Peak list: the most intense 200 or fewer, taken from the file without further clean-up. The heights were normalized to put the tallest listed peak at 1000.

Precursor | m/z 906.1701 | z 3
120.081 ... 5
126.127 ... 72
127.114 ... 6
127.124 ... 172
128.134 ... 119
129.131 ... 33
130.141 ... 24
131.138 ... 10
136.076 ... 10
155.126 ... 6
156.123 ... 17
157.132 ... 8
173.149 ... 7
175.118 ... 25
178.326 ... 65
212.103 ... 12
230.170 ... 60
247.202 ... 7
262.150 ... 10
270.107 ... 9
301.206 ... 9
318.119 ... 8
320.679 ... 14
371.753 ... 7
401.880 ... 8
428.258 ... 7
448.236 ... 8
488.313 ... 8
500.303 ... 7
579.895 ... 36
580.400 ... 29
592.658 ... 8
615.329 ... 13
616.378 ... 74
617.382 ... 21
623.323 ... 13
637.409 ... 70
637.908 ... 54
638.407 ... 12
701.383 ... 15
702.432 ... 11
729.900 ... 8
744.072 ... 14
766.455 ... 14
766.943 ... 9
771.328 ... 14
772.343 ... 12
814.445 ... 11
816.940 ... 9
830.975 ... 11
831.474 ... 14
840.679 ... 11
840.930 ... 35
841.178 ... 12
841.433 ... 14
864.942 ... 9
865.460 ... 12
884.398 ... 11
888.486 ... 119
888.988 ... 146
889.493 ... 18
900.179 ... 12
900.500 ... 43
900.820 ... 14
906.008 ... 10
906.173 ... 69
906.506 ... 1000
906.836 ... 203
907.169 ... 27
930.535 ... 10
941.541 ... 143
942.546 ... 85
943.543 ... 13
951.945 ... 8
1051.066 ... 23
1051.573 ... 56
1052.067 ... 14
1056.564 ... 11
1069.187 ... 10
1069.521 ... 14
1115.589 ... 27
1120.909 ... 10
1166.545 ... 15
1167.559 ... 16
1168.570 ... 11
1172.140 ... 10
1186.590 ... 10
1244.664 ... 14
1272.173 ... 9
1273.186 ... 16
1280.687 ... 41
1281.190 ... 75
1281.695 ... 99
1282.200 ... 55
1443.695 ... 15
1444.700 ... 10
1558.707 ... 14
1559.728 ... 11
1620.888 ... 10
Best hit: (+229.16)-VK(+229.16)K(+229.16)DDEEEDPLDQLISR
Chance of being right: 99%
Runners-up: nothing close
Modified residues: a TMT 6/10/11-plex tag on the N-terminus, a TMT 6/10/11-plex tag on K2 and a TMT 6/10/11-plex tag on K3
Calculated mass: 2715.4899 Da
Precursor mass error: -0.5 ppm
Cleavages seen: 9 of 16
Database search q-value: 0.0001
Protein's organism: Homo sapiens
Measured neutral mass: 2715.488 Da
Peak assignments:
- 175.12: y1
- 262.15: y2
- 488.31: y4
- 616.38: y5
- 941.54: y8
- 1056.56: y9
- 1443.70: y12
- 1558.71: y13
- 579.90: b4^2
- 637.41: b5^2
- 766.46: b7^2
- 830.98: b8^2
- 888.49: b9^2
- 1051.07: b12^2
- 900.18: precursor-H2O^3
- 900.50: precursor-NH3^3
- 906.17: precursor^3
- 230.17: tag ion
- 126.13: reporter
- 127.12: reporter
- 128.13: reporter
- 129.13: reporter
- 130.14: reporter
- 131.14: reporter
- 580.40: b4^2+i
- 617.38: y5+i
- 637.91: b5^2+i
- 638.41: b5^2+2i
- 831.47: b8^2+i
- 888.99: b9^2+i
- 889.49: b9^2+2i
- 942.55: y8+i
- 943.54: y8+2i
- 1051.57: b12^2+i
- 1052.07: b12^2+2i
- 1444.70: y12+i
Likely co-fragmented peptide: (+229.16)-AAQDIK(+229.16)DEEPGDLGRPK(+229.16)PEC(+57.02)EGYDPNALYC(+57.02)IC(+57.02)R [z=5] - y3 448.24, b3 500.30, b4 615.33, y5 771.33, y9 1166.55

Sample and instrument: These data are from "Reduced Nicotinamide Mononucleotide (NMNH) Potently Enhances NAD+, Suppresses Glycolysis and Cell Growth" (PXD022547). organism=Homo sapiens. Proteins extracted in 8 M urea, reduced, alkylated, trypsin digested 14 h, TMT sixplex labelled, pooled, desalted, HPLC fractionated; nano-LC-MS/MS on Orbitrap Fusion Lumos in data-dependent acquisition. Conditions of this sample: material: cultured cells. The peptides result from digestion with trypsin. Instrument: Orbitrap Fusion Lumos; fragmentation: HCD.